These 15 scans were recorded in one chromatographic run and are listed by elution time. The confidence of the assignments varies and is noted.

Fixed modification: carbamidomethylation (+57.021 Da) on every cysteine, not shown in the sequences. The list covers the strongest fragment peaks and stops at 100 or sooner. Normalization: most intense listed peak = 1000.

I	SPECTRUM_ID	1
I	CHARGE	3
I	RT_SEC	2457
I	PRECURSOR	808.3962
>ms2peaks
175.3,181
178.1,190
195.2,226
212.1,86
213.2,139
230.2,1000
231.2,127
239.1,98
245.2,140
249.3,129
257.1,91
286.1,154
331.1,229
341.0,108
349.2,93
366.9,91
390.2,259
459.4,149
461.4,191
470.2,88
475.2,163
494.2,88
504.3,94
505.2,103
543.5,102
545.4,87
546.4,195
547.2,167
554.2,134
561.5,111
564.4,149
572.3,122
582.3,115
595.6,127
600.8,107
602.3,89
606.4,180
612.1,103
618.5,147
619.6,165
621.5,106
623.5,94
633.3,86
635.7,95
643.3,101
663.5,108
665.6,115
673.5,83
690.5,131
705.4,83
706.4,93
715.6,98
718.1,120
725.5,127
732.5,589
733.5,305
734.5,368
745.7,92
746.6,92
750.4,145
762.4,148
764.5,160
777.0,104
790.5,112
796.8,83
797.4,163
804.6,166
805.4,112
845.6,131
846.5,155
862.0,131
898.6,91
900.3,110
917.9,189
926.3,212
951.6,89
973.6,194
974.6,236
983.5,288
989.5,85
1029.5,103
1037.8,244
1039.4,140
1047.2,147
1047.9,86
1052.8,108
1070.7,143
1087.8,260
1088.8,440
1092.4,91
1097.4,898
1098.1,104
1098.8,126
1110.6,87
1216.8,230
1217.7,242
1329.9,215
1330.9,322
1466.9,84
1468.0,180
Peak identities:
mz,ion
230.2,b2+
1097.4,y18++
732.5,y18+++
1088.8,y9+
734.5,y12++
1330.9,y11+
390.2,y3+
1217.7,y10+
974.6,y8+
331.1,b3+
175.3,y1+
619.6,y5+
846.5,y7+
459.4,b4+
1047.2,y17++
213.2,b2-NH3+
725.5,b12++ or y12-H2O++
572.3,b5+
505.2,y4+
Suggested sequence: TQTQLQQQHLENQINNN(deam)SQR, 0.25 or TQTQLQQQHLEN(deam)QINNNSQR, 0.25 or TQTQLQQQHLENQ(deam)INNNSQR, 0.20 or TQTQLQQQHLENQINN(deam)NSQR, 0.10 or none of these, 0.20
Precursor neutral mass: 2422.167 Da

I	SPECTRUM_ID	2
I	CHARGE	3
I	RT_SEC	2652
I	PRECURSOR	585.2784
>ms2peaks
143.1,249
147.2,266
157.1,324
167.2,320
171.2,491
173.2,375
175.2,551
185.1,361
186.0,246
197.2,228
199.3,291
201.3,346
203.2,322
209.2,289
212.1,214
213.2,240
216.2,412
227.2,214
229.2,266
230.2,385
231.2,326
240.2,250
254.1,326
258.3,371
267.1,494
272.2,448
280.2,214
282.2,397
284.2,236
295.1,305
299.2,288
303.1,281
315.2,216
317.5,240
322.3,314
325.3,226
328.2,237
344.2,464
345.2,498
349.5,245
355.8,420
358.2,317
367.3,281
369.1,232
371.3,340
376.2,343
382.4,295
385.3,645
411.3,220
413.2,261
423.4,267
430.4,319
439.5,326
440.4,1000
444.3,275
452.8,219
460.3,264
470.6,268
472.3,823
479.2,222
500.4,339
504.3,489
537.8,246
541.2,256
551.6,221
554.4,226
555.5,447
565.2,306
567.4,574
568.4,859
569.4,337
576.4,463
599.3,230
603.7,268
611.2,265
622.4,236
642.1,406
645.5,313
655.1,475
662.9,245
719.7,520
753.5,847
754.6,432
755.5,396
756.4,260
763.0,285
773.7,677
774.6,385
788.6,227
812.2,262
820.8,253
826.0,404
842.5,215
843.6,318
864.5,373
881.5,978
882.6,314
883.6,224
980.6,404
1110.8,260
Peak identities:
mz,ion
440.4,y3+
881.5,y7+
568.4,y4+
753.5,y6+
175.2,y1+
719.7,y12++
555.5,y9++
754.6,y6+ isotope
980.6,y8+
230.2,b2+
569.4,y4+ isotope
882.6,y7+ isotope
299.2,b3-H2O+
763.0,y13++
303.1,y2+
820.8,y14++
662.9,y11++
213.2,b2-NH3+
622.4,y5-NH3+
Suggested sequence: NN(deam)SLSQEVQNAQHQR, 0.50 or N(deam)NSLSQEVQNAQHQR, 0.45
Precursor neutral mass: 1752.813 Da

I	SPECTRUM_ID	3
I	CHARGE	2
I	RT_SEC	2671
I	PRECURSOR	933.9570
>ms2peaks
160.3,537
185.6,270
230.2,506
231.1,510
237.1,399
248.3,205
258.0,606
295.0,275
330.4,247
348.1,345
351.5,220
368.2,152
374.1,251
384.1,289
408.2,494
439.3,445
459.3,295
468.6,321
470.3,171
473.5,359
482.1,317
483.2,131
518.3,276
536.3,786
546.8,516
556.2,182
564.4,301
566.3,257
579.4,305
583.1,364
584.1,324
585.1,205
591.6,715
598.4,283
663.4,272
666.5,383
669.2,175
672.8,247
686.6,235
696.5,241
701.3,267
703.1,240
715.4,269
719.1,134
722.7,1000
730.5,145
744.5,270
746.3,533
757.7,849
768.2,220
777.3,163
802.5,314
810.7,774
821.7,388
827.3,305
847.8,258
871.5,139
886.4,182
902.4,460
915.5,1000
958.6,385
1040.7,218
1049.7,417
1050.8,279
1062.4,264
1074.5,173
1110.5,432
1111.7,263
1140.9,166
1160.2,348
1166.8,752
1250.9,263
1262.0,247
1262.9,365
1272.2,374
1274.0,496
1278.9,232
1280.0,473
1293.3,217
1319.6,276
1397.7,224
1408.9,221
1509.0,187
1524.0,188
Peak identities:
mz,ion
231.1,y2+ or b2+
827.3,b8+
459.3,y4+
744.5,y7+
1040.7,y10+
556.2,y11++
Suggested sequence: TEQTQPAAPAKPTSDIPN(deam), 0.45 or none of these, 0.55
Precursor neutral mass: 1865.899 Da

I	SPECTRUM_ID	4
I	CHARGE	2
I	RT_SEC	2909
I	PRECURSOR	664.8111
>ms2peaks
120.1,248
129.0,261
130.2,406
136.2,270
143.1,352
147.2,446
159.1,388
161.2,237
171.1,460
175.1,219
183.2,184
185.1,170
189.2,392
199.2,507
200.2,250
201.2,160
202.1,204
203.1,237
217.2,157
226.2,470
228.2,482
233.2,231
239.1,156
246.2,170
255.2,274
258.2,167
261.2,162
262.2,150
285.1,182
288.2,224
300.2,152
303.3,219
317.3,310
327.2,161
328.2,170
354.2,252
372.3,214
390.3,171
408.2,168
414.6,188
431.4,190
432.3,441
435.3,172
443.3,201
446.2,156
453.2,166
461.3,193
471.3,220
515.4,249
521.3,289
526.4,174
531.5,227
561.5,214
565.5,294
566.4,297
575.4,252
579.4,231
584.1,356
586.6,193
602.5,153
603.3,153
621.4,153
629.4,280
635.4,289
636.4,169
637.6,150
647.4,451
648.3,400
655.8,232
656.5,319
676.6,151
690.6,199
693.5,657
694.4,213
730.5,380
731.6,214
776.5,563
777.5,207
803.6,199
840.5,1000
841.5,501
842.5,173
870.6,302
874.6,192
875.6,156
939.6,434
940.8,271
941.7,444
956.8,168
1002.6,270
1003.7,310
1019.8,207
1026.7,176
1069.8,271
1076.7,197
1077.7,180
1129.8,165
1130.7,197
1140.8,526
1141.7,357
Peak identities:
mz,ion
840.5,y7+
693.5,y6+
1140.8,y11+
841.5,y7+ isotope
228.2,b3-H2O+
171.1,b2-H2O+
147.2,y1+
432.3,y4+
939.6,y8+
189.2,b2+
1141.7,y11+ isotope
317.3,y3+
940.8,y8+ isotope
120.1,immonium F
161.2,a2+
579.4,y5+
471.3,b6-H2O+
303.3,b4+
372.3,b5-H2O+
694.4,y6+ isotope
285.1,b4-H2O+
1026.7,y9+
390.3,b5+
246.2,b3+
621.4,y12++
Suggested sequence: STGGSVFNM(ox)N(deam)GIK, 0.90
Explained intensity: 33%
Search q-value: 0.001
Precursor neutral mass: 1327.608 Da
Order not shown by the fragments: G11-I12

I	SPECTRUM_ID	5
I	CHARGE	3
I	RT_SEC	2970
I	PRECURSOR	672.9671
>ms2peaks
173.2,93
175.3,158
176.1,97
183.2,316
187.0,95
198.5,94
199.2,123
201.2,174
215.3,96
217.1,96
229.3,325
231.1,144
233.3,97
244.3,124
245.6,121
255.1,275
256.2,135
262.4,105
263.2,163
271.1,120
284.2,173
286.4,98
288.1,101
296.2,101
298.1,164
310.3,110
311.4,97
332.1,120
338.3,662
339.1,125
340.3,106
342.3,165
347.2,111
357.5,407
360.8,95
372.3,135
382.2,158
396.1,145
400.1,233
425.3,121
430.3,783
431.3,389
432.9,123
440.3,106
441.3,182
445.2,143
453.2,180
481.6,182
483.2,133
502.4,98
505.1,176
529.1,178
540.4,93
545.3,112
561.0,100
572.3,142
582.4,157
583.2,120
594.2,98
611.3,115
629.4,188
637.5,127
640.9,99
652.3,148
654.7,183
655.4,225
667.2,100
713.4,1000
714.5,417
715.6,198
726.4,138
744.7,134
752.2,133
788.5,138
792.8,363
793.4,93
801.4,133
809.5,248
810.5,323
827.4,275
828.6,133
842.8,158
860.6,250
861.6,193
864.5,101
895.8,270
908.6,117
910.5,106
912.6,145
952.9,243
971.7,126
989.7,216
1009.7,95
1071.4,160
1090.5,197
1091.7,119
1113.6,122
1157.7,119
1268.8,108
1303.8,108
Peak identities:
mz,ion
713.4,y7+
430.3,y4+
714.5,y7+ isotope
357.5,y7++
827.4,b8+
1090.5,y10+
652.3,b12++
545.3,y5+
296.2,b3+
Suggested sequence: GTHEDGETVTEFPADPEGK selected as M+1, 0.99
Explained intensity: 19%
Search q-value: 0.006
Precursor neutral mass: 2015.879 Da (M+1 peak)
Order not shown by the fragments: G1-H3, E4-T8, T10-F12, P13-A14, P16-K19

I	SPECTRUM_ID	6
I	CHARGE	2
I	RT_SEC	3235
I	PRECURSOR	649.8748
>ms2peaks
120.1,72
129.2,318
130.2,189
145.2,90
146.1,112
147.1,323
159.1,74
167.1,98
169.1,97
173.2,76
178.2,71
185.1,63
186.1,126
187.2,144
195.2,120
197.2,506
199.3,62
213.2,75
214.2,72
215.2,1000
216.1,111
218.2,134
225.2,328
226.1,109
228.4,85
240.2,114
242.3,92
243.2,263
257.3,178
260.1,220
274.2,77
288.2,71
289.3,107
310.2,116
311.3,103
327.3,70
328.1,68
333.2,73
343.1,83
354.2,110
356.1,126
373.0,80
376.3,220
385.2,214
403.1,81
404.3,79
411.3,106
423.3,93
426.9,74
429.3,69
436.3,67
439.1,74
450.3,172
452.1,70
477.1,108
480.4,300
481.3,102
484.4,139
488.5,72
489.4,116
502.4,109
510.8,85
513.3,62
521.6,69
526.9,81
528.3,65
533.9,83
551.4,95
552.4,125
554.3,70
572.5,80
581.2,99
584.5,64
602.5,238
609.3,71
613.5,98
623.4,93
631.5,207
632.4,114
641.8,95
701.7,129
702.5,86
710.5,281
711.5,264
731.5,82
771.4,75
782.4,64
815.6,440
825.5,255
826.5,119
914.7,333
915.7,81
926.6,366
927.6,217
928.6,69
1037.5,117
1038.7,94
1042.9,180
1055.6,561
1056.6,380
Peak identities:
mz,ion
815.6,y8+
914.7,y9+
147.1,y1+
129.2,b2+
602.5,y6+
376.3,y4+
385.2,b4+
1042.9,y10+
257.3,b3+
484.4,b5+
218.2,y2+
701.7,y7+
489.4,y5+
240.2,b3-NH3+
289.3,y3+
915.7,y9+ isotope
584.5,y6-H2O+
Suggested sequence: AGQQVNVIISAAK, 0.99
Explained intensity: 23%
Precursor neutral mass: 1297.735 Da
Order not shown by the fragments: A1-G2

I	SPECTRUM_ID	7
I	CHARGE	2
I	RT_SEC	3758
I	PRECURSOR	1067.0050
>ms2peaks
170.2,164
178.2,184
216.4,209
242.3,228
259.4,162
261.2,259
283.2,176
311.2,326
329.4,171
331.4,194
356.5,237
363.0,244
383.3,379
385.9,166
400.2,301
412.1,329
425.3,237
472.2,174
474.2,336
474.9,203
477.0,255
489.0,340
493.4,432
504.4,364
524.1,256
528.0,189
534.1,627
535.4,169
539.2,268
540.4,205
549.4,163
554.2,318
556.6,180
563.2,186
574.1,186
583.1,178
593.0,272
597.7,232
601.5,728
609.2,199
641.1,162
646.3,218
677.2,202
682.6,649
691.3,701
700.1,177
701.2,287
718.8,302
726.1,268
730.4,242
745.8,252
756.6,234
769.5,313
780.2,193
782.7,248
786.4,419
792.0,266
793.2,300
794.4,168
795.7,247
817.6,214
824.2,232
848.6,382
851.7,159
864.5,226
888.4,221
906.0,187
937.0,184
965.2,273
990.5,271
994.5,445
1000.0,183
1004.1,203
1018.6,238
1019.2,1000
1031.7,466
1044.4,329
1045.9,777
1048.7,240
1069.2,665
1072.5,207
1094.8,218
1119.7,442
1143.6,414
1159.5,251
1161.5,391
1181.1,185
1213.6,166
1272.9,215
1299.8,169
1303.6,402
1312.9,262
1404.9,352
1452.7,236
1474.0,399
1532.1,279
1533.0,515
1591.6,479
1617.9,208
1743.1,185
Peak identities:
mz,ion
601.5,y6+
1533.0,b13+
1591.6,y14+
1119.7,y10+
786.4,b7+
1143.6,b10-H2O+
1161.5,b10+
504.4,y5+
769.5,b7-NH3+
730.4,y7+
356.5,b3+
242.3,b2+
Suggested sequence: KLNEGDEVEFEIEPGQN(deam)GK, 0.80 or KLNEGDEVEFEIEPGQ(deam)NGK, 0.10 or none of these, 0.10
Precursor neutral mass: 2131.995 Da

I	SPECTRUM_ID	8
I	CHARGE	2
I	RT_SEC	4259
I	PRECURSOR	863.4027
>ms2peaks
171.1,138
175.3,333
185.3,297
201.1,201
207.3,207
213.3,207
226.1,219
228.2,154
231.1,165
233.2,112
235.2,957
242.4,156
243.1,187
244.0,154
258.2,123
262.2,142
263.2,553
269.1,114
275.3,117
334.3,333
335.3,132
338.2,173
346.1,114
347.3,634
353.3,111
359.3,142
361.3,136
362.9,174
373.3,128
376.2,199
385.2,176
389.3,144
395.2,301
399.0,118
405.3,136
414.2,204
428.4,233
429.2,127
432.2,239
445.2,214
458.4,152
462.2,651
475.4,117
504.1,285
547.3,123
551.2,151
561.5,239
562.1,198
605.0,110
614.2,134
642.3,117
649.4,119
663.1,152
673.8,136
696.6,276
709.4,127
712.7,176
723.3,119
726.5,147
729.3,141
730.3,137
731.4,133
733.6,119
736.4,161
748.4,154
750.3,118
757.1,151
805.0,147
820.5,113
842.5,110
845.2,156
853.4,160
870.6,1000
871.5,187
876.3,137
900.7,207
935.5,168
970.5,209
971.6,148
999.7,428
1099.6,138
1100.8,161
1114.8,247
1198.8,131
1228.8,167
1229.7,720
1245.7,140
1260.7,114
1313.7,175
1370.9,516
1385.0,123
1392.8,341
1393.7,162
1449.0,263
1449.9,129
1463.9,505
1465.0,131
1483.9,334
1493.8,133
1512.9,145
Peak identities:
mz,ion
870.6,y8+
235.2,a2+
1229.7,y11+
462.2,y4+
347.3,y3+
263.2,b2+
1463.9,y13+
999.7,y9+
1392.8,y12+
175.3,y1+
334.3,b3+
1114.8,y10+
561.5,y5+
871.5,y8+ isotope
935.5,b8-H2O+
1393.7,y12+ isotope
1465.0,y13+ isotope
709.4,b6-H2O+
Suggested sequence: VYAYDDEPLVVN(deam)GDR, 0.99
Explained intensity: 36%
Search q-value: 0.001
Precursor neutral mass: 1724.791 Da
Order not shown by the fragments: V1-Y2, P8-V10, G13-D14

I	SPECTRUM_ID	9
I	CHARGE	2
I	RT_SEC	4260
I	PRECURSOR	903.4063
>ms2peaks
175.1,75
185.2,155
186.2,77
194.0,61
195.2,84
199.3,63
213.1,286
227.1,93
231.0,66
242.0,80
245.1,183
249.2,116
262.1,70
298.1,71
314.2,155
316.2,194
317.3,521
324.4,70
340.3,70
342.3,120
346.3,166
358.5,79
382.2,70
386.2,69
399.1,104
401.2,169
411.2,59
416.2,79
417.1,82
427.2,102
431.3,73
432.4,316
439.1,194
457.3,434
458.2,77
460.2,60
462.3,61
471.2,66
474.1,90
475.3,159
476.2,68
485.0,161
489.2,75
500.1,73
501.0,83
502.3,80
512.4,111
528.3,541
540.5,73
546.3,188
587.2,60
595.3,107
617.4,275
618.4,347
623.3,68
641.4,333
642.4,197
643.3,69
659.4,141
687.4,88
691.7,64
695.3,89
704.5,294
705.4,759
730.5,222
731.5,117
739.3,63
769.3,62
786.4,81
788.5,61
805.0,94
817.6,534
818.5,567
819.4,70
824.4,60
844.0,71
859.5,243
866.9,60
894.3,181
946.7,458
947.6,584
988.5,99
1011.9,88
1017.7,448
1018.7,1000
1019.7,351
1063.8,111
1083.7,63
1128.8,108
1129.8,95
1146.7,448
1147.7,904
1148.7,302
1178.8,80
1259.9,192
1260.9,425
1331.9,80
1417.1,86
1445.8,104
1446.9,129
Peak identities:
mz,ion
1018.7,y10+
1147.7,y11+
705.4,y7+
947.6,y9+
818.5,y8+
528.3,b5-H2O+
317.3,y3+
457.3,b4-H2O+
1260.9,y12+
1019.7,y10+ isotope
618.4,y6+
641.4,b6-H2O+
432.4,y4+
1148.7,y11+ isotope
213.1,b2-H2O+
859.5,b8+
546.3,b5+
475.3,b4+
659.4,b6+
1446.9,y14+
342.3,b3-H2O+
988.5,b9+
687.4,y7-H2O+
501.0,y10-H2O++
175.1,y1+
819.4,y8+ isotope
476.2,b4+ isotope
1083.7,b10-H2O+
788.5,b7+
Suggested sequence: ETEDALEAEISGEN(deam)AAR, 0.95
Explained intensity: 51%
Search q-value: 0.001
Precursor neutral mass: 1804.798 Da
Order not shown by the fragments: E1-E3, G12-E13

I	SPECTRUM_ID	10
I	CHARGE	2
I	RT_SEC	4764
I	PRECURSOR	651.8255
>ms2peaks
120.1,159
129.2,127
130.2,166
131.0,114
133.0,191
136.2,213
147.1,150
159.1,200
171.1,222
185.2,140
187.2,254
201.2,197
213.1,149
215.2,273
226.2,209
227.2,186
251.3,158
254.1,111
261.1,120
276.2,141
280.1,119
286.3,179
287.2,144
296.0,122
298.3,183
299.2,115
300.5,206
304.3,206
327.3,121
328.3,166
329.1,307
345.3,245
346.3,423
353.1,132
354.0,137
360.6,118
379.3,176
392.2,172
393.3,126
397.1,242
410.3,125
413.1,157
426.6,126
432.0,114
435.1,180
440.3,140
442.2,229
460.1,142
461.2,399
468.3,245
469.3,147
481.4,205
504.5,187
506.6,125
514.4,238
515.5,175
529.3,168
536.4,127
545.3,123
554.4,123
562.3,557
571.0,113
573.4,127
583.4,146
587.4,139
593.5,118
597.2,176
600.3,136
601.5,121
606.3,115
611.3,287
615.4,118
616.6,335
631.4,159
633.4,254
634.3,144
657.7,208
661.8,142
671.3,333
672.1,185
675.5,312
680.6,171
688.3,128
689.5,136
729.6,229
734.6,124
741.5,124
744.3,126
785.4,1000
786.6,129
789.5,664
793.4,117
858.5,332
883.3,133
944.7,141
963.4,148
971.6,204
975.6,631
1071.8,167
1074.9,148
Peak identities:
mz,ion
789.5,y7+
975.6,y8+
562.3,y5+
346.3,y3+
461.2,y4+
675.5,y6+
215.2,b2+
187.2,a2+
514.4,b4+
159.1,immonium W
328.3,b3+
741.5,b6+
Suggested sequence: VDIWNITN(deam)GNR, 0.98
Explained intensity: 22%
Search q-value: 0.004
Precursor neutral mass: 1301.636 Da
Order not shown by the fragments: V1-D2, G9-R11

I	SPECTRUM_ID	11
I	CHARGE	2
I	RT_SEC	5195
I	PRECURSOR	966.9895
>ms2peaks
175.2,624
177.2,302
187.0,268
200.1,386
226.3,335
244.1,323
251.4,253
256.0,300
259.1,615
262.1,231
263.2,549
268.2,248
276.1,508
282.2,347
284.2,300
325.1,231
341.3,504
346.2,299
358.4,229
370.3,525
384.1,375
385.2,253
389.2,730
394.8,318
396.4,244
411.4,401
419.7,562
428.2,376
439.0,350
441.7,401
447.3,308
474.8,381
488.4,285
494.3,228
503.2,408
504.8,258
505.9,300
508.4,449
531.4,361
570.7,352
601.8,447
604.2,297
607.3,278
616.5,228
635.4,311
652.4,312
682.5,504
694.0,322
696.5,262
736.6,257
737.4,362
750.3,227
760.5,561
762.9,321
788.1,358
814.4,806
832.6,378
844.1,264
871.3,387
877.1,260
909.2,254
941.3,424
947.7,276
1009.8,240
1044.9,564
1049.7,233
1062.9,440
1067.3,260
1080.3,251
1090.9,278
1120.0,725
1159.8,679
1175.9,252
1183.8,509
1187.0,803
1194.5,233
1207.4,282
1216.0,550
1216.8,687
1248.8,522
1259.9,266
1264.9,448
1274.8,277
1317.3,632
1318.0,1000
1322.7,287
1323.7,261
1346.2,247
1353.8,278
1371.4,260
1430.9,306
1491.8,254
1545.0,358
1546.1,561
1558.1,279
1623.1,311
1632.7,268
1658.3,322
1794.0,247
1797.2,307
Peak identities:
mz,ion
1318.0,y12+
389.2,b3+
1216.8,y11+
1159.8,y10+
175.2,y1+
259.1,b2-NH3+
1044.9,y9+
276.1,b2+
341.3,y3-H2O+
503.2,b4+
1545.0,y14+
1430.9,y13+
488.4,y4+
616.5,b5+
Suggested sequence: M(ox)QLNITGN(deam)NVEITEALR, 0.70 or M(ox)QLNITGNN(deam)VEITEALR, 0.10 or none of these, 0.20
Precursor neutral mass: 1931.964 Da

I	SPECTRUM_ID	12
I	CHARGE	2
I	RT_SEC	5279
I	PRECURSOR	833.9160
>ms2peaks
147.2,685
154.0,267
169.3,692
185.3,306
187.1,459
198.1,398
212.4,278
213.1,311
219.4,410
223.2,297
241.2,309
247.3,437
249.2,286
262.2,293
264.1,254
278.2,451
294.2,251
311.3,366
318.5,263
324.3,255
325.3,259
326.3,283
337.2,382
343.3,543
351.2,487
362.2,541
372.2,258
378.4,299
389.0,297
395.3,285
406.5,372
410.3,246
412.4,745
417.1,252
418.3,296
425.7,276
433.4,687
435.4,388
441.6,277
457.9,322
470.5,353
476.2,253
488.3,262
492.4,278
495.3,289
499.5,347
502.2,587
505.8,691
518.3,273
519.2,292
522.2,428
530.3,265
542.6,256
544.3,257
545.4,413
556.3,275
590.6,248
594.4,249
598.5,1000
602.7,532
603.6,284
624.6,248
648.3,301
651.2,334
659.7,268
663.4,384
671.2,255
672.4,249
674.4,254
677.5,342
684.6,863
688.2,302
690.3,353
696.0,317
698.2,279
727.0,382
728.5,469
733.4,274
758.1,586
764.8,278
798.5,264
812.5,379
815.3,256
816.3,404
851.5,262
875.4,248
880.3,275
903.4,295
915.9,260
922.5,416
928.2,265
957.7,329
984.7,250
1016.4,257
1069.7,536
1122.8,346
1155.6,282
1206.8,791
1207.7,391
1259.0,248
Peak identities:
mz,ion
598.5,b5+
1206.8,y11+
147.2,y1+
362.2,b3+
1069.7,y10+
351.2,y3+
187.1,a2+
922.5,y9+
1207.7,y11+ isotope
727.0,y13++
651.2,y6+
418.3,y8++
903.4,b8+
1016.4,b9+
294.2,y2+
Suggested sequence: DVFVHFSAIQGN(deam)GFK, 0.55 or DVFVHFSAIQ(deam)GNGFK, 0.45
Precursor neutral mass: 1665.817 Da

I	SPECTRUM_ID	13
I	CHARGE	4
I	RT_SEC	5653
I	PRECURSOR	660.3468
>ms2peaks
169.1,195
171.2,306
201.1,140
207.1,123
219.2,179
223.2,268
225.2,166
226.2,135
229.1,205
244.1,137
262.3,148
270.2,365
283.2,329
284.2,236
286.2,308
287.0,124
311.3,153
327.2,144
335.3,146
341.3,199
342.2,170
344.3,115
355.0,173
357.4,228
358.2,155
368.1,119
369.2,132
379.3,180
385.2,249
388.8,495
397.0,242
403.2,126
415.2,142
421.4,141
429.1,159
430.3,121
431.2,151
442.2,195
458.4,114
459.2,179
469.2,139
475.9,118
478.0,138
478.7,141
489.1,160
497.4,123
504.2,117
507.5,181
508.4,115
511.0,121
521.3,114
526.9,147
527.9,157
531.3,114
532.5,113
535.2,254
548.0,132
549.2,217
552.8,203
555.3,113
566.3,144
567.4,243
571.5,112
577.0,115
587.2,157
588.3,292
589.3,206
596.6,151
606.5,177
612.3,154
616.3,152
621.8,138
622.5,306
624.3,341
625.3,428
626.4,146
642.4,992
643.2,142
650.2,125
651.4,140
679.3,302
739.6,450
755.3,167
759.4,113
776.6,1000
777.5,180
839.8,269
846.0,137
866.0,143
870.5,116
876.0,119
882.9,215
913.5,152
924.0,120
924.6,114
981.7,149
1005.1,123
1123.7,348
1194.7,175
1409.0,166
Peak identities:
mz,ion
776.6,y8+
642.4,y19+++
388.8,y8++
739.6,b15++
270.2,b3+
171.2,b2+
622.5,y6+
679.3,y7+
839.8,b17++
341.3,b4+
507.5,y5+
777.5,y8+ isotope
379.3,y3+
612.3,b7+
555.3,b6+
759.4,y8-NH3+
Suggested sequence: VAVADVGTNSSHLLIAEALPGDAGGFR selected as M+1, 0.99
Explained intensity: 28%
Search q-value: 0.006
Precursor neutral mass: 2637.358 Da (M+1 peak)
Order not shown by the fragments: V1-A2, D5-V6, N9-I15, A16-E17, A18-L19, A23-G24, G25-R27

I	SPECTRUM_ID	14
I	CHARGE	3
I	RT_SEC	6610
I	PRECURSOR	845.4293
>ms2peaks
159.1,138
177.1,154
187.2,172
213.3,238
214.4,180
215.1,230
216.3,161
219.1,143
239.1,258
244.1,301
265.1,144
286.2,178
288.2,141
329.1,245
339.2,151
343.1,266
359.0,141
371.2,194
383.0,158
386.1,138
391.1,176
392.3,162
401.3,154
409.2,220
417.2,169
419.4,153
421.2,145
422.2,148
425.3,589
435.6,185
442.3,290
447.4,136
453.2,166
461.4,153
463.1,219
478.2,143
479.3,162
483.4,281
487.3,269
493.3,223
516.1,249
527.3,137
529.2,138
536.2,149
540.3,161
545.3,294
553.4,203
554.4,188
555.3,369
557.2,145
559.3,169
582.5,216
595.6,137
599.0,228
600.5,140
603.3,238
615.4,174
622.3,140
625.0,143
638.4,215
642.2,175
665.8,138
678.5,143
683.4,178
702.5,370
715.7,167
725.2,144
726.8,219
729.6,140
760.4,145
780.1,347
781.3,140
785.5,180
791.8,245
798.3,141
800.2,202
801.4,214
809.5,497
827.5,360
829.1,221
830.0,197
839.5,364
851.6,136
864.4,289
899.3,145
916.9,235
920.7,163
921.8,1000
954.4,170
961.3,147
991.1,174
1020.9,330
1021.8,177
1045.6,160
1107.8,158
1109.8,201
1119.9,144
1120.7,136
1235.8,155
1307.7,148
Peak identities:
mz,ion
921.8,b19++ or y9+
425.3,b4-NH3+
702.5,b6+
555.3,b5+
1020.9,y10+
442.3,b4+
864.4,y8+
916.9,y19++
286.2,a3+
1021.8,y10+ isotope
1235.8,y12+
288.2,y2+
Suggested sequence: VVDQLFGPQGSVAQSVGGDAADFLR selected as M+1, 0.65 or none of these, 0.35
Precursor neutral mass: 2533.266 Da (M+1 peak)

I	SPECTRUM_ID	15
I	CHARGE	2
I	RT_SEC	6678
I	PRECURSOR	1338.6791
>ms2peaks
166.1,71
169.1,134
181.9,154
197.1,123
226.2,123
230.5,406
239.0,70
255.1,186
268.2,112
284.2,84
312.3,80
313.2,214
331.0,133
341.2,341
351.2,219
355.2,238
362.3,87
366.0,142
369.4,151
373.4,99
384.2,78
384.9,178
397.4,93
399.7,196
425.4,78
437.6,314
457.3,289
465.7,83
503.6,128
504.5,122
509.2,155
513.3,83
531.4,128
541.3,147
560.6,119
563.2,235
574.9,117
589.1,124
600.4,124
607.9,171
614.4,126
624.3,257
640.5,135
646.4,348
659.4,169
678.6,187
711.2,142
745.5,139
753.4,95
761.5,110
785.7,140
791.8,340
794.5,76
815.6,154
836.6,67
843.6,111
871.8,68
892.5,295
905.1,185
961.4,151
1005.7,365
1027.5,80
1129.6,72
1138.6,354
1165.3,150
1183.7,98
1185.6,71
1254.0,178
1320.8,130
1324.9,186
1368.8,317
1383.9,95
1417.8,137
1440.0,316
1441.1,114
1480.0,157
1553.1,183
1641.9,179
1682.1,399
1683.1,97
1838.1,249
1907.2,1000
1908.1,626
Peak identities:
mz,ion
1907.2,y17+
1908.1,y17+ isotope
230.5,b2+
1682.1,y15+
791.8,y7+
1368.8,y12+
1440.0,y13+
678.6,y6+
1553.1,y14+
1254.0,y11+
531.4,y5+
1441.1,y13+ isotope
373.4,y3+
1683.1,y15+ isotope
Suggested sequence: TQTAPVATPQELAN(deam)YDAIIFGTPTR, 0.95
Explained intensity: 29%
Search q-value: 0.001
Precursor neutral mass: 2675.344 Da
Order not shown by the fragments: T1-Q2, T3-T8, P9-Q10, Y15-I18, G21-T22, P23-R25

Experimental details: The digestion used trypsin. MS/MS fragmentation: HCD. Low-resolution MS/MS; allow 0.5 m/z on fragment masses.